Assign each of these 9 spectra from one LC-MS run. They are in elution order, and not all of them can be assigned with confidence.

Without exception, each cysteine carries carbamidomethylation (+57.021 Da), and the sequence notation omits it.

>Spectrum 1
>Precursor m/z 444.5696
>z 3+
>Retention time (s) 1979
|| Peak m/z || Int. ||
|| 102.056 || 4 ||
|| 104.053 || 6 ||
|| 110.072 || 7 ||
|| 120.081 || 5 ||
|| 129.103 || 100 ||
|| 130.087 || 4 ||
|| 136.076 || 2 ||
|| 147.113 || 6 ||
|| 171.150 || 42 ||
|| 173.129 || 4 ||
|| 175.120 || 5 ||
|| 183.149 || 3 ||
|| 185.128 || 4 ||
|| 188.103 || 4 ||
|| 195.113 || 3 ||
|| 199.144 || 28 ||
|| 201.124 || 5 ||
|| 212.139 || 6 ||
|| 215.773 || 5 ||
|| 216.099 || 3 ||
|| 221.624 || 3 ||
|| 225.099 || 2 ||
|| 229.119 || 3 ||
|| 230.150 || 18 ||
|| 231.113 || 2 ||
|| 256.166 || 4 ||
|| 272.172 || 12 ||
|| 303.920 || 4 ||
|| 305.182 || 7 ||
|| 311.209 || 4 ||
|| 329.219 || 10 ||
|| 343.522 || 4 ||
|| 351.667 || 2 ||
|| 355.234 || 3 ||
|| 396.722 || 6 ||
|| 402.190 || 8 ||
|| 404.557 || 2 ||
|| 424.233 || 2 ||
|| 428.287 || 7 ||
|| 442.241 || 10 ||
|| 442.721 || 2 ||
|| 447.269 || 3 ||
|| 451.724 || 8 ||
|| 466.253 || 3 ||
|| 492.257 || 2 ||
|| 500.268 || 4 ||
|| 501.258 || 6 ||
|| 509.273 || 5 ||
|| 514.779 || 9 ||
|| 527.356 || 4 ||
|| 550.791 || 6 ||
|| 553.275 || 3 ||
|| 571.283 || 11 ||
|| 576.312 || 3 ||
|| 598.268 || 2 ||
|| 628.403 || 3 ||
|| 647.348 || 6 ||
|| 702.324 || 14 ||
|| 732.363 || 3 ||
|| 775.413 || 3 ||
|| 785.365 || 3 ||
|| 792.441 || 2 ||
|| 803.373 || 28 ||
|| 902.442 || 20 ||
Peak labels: 102.056 is imm(E), 175.120 is y1, 188.103 is a2, 216.099 is b2, 447.269 is y4, 500.268 is y9-H2O^2+, 509.273 is y9^2+, 576.312 is y5, 647.348 is y6, 775.413 is y7
Match: NTVELQAESGKR
Est. probability: 90%
Formula: C54H94N18O21
Backbone bonds with an ion: 7 of 11
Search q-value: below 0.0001
From protein: Protein phosphatase 1G (Ppm1g, Q61074)
Order not shown by the fragments: N1-T2, E4-L5, S9-K11
Looks chimeric with: TKVVVTMEHSAK (3+, m/z 443.91): 147.113 is y1, 230.150 is b2, 305.182 is y3, 329.219 is b3, 428.287 is b4, 442.241 is y4, 527.356 is b5, 571.283 is y5, 628.403 is b6, 702.324 is y6, 803.373 is y7, 902.442 is y8

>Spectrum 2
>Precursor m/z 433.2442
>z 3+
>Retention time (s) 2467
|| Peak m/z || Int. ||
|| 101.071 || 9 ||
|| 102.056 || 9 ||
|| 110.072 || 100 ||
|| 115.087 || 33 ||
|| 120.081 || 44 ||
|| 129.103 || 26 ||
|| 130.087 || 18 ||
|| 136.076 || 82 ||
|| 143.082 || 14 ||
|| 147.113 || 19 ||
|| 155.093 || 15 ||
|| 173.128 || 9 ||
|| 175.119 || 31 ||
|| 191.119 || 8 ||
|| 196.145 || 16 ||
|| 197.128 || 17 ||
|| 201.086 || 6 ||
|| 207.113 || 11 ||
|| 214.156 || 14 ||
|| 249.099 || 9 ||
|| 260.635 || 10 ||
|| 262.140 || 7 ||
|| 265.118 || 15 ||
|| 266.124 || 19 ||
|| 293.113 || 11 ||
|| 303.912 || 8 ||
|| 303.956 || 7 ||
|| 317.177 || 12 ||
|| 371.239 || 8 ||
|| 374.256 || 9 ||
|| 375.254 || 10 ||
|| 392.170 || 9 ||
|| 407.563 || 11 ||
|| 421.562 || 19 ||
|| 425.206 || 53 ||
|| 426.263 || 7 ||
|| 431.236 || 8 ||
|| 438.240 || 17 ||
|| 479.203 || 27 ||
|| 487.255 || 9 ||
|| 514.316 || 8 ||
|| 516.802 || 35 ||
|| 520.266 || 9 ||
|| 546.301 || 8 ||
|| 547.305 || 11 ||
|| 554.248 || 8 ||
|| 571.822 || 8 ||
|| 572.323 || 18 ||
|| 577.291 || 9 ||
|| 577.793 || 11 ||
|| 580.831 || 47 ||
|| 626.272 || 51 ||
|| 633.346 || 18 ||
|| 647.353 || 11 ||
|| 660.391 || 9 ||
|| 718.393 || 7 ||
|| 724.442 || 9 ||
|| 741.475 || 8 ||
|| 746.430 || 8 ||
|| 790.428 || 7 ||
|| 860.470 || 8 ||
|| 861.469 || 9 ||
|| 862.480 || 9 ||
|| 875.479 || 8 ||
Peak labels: 101.071 is imm(Q), 110.072 is imm(H), 136.076 is imm(Y), 175.119 is y1, 249.099 is b2-NH3, 266.124 is b2, 371.239 is y6^2+, 426.263 is y7-H2O^2+, 514.316 is y4-NH3, 516.802 is y8^2+, 571.822 is y9-H2O^2+, 572.323 is y9-NH3^2+, 580.831 is y9^2+, 724.442 is y6-NH3, 741.475 is y6
Match: HQYQPLSLRR
Est. probability: 90%
Formula: C57H92N20O15
Backbone bonds with an ion: 4 of 9
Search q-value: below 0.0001
From protein: Large ribosomal subunit protein uL15m (Mrpl15, Q9CPR5)
Order not shown by the fragments: Y3-Q4, P5-R9
Looks chimeric with: HRPELIEYDK (3+, m/z 433.90): 147.113 is y1, 262.140 is y2, 425.206 is y3, 520.266 is b4, 554.248 is y4, 633.346 is b5, 746.430 is b6, 875.479 is b7

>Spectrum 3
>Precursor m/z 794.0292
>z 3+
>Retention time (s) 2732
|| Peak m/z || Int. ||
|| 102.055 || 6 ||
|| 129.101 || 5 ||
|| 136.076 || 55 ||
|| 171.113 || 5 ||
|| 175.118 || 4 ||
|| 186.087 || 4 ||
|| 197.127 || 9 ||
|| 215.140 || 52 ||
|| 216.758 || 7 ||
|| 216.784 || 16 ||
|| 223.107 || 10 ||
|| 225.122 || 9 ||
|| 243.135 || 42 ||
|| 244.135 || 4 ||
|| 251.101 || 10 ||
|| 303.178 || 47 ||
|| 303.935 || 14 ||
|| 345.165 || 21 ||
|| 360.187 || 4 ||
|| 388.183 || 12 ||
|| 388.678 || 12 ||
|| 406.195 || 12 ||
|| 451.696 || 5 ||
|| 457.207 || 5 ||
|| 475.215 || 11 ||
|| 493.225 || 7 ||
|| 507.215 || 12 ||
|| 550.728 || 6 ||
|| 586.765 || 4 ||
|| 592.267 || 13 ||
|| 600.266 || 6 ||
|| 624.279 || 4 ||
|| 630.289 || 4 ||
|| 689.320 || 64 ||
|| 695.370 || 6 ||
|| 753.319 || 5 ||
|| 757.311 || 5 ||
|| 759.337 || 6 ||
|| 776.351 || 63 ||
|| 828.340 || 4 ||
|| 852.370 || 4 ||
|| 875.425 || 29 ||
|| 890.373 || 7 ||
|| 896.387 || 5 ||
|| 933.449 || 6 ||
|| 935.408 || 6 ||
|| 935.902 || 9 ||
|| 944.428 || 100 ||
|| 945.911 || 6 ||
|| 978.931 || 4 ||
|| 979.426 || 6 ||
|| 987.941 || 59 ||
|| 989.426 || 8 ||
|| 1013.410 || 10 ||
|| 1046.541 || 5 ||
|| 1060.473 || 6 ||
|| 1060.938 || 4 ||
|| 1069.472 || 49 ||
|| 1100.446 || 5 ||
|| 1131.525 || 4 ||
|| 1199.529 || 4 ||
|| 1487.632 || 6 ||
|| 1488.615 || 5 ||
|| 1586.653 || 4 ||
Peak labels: 102.055 is a1, 136.076 is imm(Y), 175.118 is y1, 186.087 is int GQ, 215.140 is a2, 223.107 is int YS-CO, 225.122 is b2-H2O, 243.135 is b2, 251.101 is int YS, 303.178 is y2, 345.165 is y6^2+, 388.183 is b3-H2O, 388.678 is y7^2+, 406.195 is b3, 475.215 is b4-H2O, 493.225 is b4, 592.267 is y5, 689.320 is y6, 753.319 is b14^2+, 759.337 is y14^2+, 776.351 is y7, 852.370 is y16^2+, 875.425 is y8, 935.408 is y18-H2O^2+, 935.902 is y18-NH3^2+, 944.428 is y18^2+, 978.931 is y19-H2O^2+, 979.426 is y19-NH3^2+, 987.941 is y19^2+, 1060.473 is y20-H2O^2+, 1060.938 is y20-NH3^2+, 1069.472 is y20^2+, 1131.525 is y11, 1487.632 is b14-H2O, 1488.615 is b14-NH3
Match: ELYSPSGERDDAGQVSPSSDQR
Est. probability: 99%
Formula: C96H150N30O41
Backbone bonds with an ion: 12 of 21
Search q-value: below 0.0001
From protein: Synemin (Synm, Q70IV5)
Order not shown by the fragments: E1-L2, P5-S6, G7-E8, R9-D11, A12-Q14, S18-D20

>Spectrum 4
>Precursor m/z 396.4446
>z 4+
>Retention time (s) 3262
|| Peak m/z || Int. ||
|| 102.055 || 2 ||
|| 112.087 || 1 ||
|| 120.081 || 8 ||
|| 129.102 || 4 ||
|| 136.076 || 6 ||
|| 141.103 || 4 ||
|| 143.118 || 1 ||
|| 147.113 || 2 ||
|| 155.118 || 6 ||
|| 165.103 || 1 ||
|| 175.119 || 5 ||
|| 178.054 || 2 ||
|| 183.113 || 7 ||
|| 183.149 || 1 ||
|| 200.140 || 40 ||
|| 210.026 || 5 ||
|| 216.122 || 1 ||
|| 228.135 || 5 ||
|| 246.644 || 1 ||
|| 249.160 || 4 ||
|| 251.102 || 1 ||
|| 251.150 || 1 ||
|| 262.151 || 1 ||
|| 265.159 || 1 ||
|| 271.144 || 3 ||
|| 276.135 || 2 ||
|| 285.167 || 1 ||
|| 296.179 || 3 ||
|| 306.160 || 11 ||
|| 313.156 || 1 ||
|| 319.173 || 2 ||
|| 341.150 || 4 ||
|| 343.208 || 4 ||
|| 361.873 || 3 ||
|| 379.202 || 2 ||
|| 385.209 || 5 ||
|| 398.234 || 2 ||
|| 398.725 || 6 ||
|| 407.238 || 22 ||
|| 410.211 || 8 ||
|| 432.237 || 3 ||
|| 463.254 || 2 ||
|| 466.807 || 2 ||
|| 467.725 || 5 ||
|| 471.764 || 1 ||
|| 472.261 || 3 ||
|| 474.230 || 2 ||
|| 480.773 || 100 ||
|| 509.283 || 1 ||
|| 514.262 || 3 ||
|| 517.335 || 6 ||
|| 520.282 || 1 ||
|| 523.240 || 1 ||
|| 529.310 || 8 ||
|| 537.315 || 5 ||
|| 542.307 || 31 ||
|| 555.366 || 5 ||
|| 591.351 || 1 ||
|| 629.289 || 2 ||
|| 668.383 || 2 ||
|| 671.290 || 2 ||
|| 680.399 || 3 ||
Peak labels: 102.055 is imm(E), 112.087 is imm(R-NH3), 136.076 is imm(Y), 175.119 is y1, 306.160 is y2, 410.211 is y6^2+, 467.725 is y7^2+, 520.282 is b4, 523.240 is y8-H2O^2+, 671.290 is y10^2+
Match: LKDYEDLREDMR
Est. probability: 90%
Formula: C66H107N19O24S
Backbone bonds with an ion: 6 of 11
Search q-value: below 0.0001
From protein: Laminin subunit gamma-1 (Lamc1, P02468)
Order not shown by the fragments: L1-K2, D3-Y4, L7-D10

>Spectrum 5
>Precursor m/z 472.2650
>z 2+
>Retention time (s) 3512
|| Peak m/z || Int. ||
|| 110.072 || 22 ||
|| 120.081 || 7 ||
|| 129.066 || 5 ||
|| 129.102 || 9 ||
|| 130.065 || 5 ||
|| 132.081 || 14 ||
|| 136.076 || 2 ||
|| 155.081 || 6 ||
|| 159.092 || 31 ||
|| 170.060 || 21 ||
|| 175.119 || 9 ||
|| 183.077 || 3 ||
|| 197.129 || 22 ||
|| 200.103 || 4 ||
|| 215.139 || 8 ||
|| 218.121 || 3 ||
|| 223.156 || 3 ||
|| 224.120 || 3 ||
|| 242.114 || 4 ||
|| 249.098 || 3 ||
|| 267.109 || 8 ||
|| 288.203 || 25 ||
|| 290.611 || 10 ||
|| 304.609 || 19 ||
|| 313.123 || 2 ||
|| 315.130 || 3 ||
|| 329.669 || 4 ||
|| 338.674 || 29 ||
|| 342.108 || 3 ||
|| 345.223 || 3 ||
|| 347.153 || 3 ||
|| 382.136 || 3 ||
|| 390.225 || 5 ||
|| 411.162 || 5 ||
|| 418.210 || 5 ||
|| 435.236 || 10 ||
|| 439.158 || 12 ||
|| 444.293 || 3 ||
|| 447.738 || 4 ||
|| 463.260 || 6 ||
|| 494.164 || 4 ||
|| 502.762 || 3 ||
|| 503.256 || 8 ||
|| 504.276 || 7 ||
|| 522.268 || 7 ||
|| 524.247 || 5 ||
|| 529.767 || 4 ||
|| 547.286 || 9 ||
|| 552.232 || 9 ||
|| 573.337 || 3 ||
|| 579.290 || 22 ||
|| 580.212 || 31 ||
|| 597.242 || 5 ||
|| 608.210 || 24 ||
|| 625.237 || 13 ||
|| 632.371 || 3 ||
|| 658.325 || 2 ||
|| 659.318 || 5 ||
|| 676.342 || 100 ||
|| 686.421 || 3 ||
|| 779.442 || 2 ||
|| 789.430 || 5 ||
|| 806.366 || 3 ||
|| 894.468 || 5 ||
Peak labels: 175.119 is y1, 288.203 is y2, 345.223 is y3, 463.260 is parent-H2O^2+, 573.337 is y5, 686.421 is y6
Match: AADIIDGLR
Est. probability: 35%
Lower-ranked matches: QELEVLGR (35%)
Different peptides fit this precursor.
Looks chimeric with: WGDEHIPGSPYR (3+, m/z 471.89): 435.236 is y3, 522.268 is y4, 579.290 is y5, 625.237 is b5, 676.342 is y6, 789.430 is y7

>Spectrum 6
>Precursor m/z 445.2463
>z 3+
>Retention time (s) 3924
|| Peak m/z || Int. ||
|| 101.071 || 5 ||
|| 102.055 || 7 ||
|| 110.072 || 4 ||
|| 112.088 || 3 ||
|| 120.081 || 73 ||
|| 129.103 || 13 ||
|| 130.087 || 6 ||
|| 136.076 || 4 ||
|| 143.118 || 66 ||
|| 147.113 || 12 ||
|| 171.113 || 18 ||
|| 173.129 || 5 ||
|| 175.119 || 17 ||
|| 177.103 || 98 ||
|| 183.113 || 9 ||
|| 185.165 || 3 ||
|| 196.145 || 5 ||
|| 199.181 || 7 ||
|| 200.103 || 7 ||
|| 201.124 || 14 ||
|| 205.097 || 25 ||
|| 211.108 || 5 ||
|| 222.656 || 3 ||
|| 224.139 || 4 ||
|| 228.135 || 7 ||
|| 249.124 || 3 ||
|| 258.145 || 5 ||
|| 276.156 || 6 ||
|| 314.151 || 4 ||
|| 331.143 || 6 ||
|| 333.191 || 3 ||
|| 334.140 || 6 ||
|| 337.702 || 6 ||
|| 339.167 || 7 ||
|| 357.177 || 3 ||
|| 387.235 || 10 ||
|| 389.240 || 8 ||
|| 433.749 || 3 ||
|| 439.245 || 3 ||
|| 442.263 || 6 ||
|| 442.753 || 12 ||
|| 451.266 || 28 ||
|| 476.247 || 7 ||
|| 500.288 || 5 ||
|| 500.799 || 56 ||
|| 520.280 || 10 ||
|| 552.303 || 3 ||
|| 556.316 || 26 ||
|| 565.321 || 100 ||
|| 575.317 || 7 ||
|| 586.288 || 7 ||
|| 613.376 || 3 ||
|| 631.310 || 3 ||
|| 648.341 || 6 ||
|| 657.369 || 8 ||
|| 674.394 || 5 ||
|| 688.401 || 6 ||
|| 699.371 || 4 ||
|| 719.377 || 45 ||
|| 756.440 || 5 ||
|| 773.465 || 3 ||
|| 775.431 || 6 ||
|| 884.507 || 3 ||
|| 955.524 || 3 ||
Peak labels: 101.071 is imm(Q), 102.055 is imm(E), 112.088 is imm(R-NH3), 120.081 is imm(F), 173.129 is int VT-CO, 175.119 is y1, 177.103 is a2, 183.113 is int VT-H2O, 201.124 is int VT, 205.097 is b2, 222.656 is y3^2+, 228.135 is int VQ, 334.140 is b3, 337.702 is y5^2+, 339.167 is int EVQ-H2O, 357.177 is int EVQ, 387.235 is y6^2+, 439.245 is parent-H2O^3+, 442.263 is y7-H2O^2+, 442.753 is y7-NH3^2+, 451.266 is y7^2+, 500.799 is y8^2+, 556.316 is y4-NH3, 565.321 is y9^2+, 657.369 is y5-NH3, 674.394 is y5, 756.440 is y6-NH3, 773.465 is y6
Match: GFEVQVTELRR
Est. probability: 99%
Formula: C58H96N18O18
Backbone bonds with an ion: 7 of 10
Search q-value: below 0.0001
From protein: Keratin, type I cytoskeletal 20 (Krt20, Q9D312)
Order not shown by the fragments: G1-F2, T7-E8, L9-R10

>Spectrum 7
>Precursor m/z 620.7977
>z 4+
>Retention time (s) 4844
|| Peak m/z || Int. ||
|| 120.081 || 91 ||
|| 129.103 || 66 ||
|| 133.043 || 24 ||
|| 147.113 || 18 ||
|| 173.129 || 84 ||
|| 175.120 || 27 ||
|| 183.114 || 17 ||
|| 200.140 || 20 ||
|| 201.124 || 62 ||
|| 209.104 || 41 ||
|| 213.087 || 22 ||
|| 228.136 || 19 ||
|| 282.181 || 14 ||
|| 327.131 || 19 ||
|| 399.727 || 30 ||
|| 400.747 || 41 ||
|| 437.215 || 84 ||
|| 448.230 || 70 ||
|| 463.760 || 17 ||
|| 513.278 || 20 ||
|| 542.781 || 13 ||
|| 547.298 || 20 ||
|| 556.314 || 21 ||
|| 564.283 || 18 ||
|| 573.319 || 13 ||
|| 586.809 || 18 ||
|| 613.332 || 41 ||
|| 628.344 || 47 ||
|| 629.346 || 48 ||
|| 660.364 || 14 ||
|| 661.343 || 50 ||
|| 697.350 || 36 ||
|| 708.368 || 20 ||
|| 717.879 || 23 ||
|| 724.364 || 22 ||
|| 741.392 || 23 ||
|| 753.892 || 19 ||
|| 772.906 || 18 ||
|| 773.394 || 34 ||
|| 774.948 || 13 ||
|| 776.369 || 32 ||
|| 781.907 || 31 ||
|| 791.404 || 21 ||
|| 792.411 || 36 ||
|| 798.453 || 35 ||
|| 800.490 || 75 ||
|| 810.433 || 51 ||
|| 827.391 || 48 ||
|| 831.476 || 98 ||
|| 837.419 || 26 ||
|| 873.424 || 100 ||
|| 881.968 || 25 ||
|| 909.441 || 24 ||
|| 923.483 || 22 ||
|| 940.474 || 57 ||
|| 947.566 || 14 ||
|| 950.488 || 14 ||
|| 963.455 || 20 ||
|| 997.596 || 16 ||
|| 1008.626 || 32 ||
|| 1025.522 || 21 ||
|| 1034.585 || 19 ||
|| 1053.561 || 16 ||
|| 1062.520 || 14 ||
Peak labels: 120.081 is imm(F), 133.043 is imm(C(cam)), 175.120 is y1, 209.104 is b2, 327.131 is int PDN, 437.215 is y7^2+, 448.230 is y3, 513.278 is b9^2+, 547.298 is y4, 586.809 is b10^2+, 661.343 is y5, 776.369 is y6, 827.391 is parent^3+, 873.424 is y7
Match: AHIEKDFIAFCSSTPDNVSWR
Est. probability: 90%
Formula: C110H162N30O34S
Backbone bonds with an ion: 9 of 20
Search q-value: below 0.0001
From protein: Caspase-1 (Casp1, P29452)
Order not shown by the fragments: A1-H2, I3-A9, C11-T14, S19-W20
Looks chimeric with: TVLQRPLSLIQGPPGTGK (3+, m/z 621.37): 147.113 is y1, 201.124 is b2, 556.314 is y6, 613.332 is y7, 741.392 is y8, 1008.626 is b9

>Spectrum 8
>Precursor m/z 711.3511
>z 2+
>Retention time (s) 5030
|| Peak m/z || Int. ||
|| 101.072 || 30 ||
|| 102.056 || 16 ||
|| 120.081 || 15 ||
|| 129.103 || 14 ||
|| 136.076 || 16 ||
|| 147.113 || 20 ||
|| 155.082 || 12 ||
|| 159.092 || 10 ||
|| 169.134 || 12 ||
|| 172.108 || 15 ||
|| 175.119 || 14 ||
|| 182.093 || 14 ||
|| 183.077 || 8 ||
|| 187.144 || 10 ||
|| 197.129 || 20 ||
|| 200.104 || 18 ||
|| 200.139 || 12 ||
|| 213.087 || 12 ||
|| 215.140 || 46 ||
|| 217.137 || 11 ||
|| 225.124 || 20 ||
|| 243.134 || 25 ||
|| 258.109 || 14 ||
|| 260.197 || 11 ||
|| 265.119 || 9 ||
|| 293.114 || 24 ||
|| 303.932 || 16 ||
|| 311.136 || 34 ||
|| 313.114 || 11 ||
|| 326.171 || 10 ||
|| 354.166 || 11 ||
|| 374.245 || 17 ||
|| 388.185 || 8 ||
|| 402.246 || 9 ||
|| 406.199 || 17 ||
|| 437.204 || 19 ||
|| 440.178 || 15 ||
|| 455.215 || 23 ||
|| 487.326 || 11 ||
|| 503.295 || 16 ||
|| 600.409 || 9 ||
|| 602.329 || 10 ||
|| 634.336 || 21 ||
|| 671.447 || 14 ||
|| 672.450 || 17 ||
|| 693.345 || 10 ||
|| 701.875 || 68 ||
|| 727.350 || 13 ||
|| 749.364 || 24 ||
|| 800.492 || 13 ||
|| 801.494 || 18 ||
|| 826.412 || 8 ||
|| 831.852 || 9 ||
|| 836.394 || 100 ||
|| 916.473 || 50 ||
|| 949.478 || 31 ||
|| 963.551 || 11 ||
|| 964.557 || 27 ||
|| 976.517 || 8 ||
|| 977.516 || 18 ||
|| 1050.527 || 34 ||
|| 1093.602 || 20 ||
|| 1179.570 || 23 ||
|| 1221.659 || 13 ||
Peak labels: 102.056 is a1, 175.119 is y1, 215.140 is a2, 225.124 is b2-H2O, 243.134 is b2, 354.166 is b3-H2O, 402.246 is y4, 455.215 is b4-H2O, 503.295 is y5, 634.336 is y6, 749.364 is y7, 836.394 is y8, 949.478 is y9, 1050.527 is y10, 1179.570 is y11
Match: ELETLSDMTGGLR
Est. probability: 99%
Formula: C58H100N16O23S
Backbone bonds with an ion: 9 of 12
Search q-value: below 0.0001
Order not shown by the fragments: E1-L2, G10-L12
Looks chimeric with: QAQEYEALLNIK (2+, m/z 710.38): 147.113 is y1, 200.104 is b2, 260.197 is y2, 487.326 is y4, 600.409 is y5, 671.447 is y6, 800.492 is y7, 963.551 is y8

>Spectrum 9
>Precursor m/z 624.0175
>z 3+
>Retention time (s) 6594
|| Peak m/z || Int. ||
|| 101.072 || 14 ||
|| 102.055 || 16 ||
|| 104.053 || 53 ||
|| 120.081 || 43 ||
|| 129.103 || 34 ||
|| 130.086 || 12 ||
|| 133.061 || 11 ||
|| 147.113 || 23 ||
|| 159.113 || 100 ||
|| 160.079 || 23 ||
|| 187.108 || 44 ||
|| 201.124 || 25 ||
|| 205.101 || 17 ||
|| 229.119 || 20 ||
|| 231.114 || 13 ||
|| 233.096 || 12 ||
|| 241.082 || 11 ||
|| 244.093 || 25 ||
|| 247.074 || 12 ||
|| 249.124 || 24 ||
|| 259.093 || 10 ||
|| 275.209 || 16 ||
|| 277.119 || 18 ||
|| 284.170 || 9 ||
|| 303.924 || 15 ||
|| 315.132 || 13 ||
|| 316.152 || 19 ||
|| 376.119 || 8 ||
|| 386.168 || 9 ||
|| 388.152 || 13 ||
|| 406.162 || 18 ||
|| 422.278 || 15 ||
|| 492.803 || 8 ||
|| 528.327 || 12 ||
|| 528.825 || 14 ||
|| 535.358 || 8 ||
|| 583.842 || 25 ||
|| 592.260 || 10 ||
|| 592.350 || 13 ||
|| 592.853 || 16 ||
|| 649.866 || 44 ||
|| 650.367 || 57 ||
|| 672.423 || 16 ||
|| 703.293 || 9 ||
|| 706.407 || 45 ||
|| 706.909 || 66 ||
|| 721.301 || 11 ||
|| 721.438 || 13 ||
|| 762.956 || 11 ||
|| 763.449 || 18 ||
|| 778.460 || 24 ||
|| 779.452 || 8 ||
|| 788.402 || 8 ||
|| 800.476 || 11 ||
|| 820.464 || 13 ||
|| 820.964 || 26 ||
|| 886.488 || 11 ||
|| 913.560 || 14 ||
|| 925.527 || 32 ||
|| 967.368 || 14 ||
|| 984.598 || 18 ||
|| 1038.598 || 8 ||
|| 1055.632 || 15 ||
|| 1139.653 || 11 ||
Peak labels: 104.053 is imm(M), 120.081 is imm(F), 129.103 is y1-H2O, 130.086 is y1-NH3, 147.113 is y1, 205.101 is a2, 233.096 is b2, 284.170 is y2, 721.438 is y6, 778.460 is y7, 925.527 is y8, 1038.598 is y9, 1139.653 is y10
Match: MTSLNLATIFGPNLLHK
Est. probability: 99%
Formula: C85H140N22O23S
Backbone bonds with an ion: 8 of 16
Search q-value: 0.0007
From protein: Rho GTPase-activating protein 6 (Arhgap6, O54834)
Order not shown by the fragments: M1-T2, S3-A7, P12-L15
Looks chimeric with: SVEFEEMDILDQAALQHLFKK (4+, m/z 623.57): 187.108 is b2, 275.209 is y2, 316.152 is b3, 422.278 is y3, 535.358 is y4, 592.260 is b5, 672.423 is y5, 721.301 is b6, 800.476 is y6, 913.560 is y7, 967.368 is b8, 984.598 is y8, 1055.632 is y9

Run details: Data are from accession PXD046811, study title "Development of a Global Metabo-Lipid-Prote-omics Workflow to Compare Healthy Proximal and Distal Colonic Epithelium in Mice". The sample was taken from Mus musculus. Sample details: genotype: wild type; health: healthy. Digestion: trypsin. Spectra from Q Exactive HF-X, fragmentation method HCD.